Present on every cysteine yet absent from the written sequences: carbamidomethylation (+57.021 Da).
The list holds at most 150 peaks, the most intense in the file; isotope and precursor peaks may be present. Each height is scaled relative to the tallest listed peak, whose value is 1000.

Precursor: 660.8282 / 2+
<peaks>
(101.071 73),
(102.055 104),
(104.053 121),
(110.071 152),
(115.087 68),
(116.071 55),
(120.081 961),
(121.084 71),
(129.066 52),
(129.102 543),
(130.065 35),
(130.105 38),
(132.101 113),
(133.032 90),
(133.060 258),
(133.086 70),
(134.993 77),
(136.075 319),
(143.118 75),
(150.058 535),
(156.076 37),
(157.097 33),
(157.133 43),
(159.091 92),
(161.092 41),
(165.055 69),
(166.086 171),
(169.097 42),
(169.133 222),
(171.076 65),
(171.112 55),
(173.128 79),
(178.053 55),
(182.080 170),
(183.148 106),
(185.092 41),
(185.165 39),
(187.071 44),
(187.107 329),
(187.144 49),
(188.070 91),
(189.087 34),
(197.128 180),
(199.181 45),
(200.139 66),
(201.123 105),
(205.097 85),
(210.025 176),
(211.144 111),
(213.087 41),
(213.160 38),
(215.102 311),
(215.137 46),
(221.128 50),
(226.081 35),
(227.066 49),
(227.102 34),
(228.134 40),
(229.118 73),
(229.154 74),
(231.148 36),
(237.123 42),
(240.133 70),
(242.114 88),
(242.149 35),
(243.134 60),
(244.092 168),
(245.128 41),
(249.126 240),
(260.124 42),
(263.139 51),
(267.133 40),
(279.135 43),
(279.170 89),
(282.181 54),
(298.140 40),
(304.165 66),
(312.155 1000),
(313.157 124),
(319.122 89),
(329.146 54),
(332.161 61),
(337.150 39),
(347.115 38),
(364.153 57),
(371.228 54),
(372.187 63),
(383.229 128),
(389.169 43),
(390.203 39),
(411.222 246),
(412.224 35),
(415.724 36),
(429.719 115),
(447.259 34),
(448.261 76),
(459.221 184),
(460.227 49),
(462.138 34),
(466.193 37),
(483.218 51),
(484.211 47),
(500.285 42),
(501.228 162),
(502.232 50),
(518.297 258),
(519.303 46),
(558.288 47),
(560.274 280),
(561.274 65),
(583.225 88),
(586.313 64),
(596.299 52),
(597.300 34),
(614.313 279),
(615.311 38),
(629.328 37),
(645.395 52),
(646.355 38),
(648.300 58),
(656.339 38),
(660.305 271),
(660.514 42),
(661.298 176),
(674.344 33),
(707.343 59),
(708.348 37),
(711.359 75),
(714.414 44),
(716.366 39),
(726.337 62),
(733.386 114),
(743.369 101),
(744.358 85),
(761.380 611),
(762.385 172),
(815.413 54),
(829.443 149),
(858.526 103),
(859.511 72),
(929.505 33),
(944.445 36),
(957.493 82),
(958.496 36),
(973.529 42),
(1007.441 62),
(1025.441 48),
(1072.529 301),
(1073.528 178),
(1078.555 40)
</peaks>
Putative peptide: DQKELFPVDVM
Match confidence: 99%
Competing matches: n/a
Calculated mass: 1319.6431 Da | Mass error: -1.0 ppm | Explained intensity: 46% | Source protein: Isobutyryl-CoA dehydrogenase, mitochondrial (ACAD8, Q9UKU7) | Position in protein: 68-78 | Protein's organism: Homo sapiens | Precursor neutral mass: 1319.642 Da | Specificity: one end was not made by the enzyme | Order not fixed by the main ion series: D1-Q2
Fragment assignments:
m/z 101.07: Q immonium
m/z 102.06: E immonium
m/z 104.05: M immonium
m/z 120.08: F immonium
m/z 121.08: F immonium iso1
m/z 150.06: y1
m/z 226.08: b2-H2O
m/z 227.07: b2-NH3
m/z 244.09: b2
m/z 249.13: y2
m/z 312.16: internal PVD
m/z 313.16: internal PVD iso1
m/z 364.15: y3
m/z 371.23: internal KEL
m/z 372.19: b3
m/z 390.20: internal ELF
m/z 411.22: internal PVDV
m/z 412.22: internal PVDV iso1
m/z 429.72: b7(2+)
m/z 459.22: internal FPVD
m/z 460.23: internal FPVD iso1
m/z 483.22: b4-H2O
m/z 501.23: b4
m/z 502.23: b4 iso1
m/z 518.30: internal KELF
m/z 519.30: internal KELF iso1
m/z 560.27: y5
m/z 561.27: y5 iso1
m/z 596.30: b5-H2O
m/z 597.30: b5-H2O iso1
m/z 614.31: b5
m/z 615.31: b5 iso1
m/z 707.34: y6
m/z 708.35: y6 iso1
m/z 733.39: a6
m/z 743.37: b6-H2O
m/z 744.36: b6-NH3
m/z 761.38: b6
m/z 762.39: b6 iso1
m/z 929.51: a8
m/z 957.49: b8
m/z 958.50: b8 iso1
m/z 1072.53: b9
m/z 1073.53: b9 iso1

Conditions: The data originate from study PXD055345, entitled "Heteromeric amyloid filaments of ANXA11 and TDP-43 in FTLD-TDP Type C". Derived from Homo sapiens. Proteolysis: chymotrypsin. Instrument = Q Exactive Plus; fragmentation = HCD.